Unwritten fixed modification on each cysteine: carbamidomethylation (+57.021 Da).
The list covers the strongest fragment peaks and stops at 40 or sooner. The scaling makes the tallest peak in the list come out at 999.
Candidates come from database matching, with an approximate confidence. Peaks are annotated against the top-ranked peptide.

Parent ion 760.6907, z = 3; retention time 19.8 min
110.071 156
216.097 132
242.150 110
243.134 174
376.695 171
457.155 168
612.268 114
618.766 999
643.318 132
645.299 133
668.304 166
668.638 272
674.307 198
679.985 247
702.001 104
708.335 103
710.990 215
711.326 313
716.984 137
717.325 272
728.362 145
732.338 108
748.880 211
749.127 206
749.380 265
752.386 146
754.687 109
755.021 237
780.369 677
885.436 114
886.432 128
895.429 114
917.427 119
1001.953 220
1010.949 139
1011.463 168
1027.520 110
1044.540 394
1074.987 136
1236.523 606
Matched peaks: b11^2+ at 618.766; b7 at 780.369; b11 at 1236.523; y9 at 1044.540; precursor-17^3+ at 755.021; b18-18^2+ at 1001.953; y2-17 at 243.134; int. PDED at 457.155; imm(H) at 110.071; b18^2+ at 1010.949; b19^2+ at 1074.987; b6 at 643.318; int. NT at 216.097; y9-17 at 1027.520; y2-18 at 242.150; precursor-18^3+ at 754.687
Candidate sequences:
1. NSRPSTHPDEDPRNTQTSQI (90%)
Theoretical neutral mass: 2279.0527 Da; Explained intensity: 52%; Bond coverage: 5 of 19; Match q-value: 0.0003; Taxon: Mus musculus; Residues the ladder does not order: N1-T6, P8-D11, P12-S18

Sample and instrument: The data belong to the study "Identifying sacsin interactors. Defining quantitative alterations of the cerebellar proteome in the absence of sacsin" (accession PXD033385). The study's record names Homo sapiens and Mus musculus. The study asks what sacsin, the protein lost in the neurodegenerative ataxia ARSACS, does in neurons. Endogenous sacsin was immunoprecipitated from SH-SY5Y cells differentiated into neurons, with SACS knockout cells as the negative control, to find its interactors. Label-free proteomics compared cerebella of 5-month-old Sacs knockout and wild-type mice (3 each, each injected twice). Recorded for this sample: strain: C57BL/6; material: cerebellum; genotype: wild type; extract: whole tissue lysate (8 M urea); method: Orbitrap Exploris 480. Enzymatic digestion was performed using trypsin. How were the ions fragmented? By HCD.